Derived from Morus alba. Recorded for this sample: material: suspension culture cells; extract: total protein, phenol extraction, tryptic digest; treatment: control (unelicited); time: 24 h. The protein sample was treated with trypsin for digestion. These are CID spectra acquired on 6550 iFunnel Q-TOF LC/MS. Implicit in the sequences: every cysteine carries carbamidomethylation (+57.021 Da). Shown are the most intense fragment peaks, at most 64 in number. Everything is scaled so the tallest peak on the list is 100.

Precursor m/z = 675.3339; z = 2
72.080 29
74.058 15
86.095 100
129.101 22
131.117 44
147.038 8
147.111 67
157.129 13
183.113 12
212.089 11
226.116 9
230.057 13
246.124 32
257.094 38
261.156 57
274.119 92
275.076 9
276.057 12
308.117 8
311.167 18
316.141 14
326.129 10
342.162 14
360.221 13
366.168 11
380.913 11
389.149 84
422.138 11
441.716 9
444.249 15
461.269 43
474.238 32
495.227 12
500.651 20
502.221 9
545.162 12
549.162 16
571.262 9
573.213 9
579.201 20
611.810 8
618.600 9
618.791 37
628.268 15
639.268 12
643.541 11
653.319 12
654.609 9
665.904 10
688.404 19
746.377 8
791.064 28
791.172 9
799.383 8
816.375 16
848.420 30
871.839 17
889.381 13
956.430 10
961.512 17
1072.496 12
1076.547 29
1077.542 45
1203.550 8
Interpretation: LCDLCNITVNK
Estimated confidence: confident
Also possible: n/a
Intensity explained: 52% | Bond coverage: 9 of 10 | Observed mass: 1348.653 Da
Ions assigned: 147.111 y1, 261.156 y2, 360.221 y3, 461.269 y4, 688.404 y6, 848.420 y7, 961.512 y8, 1076.547 y9, 618.791 y10(2+), 274.119 b2, 389.149 b3, 889.381 b7, 1203.550 b10, 129.101 y1-H2O, 444.249 y4-NH3, 1072.496 b9-NH3, 246.124 a2, 72.080 immonium V, 86.095 immonium L/I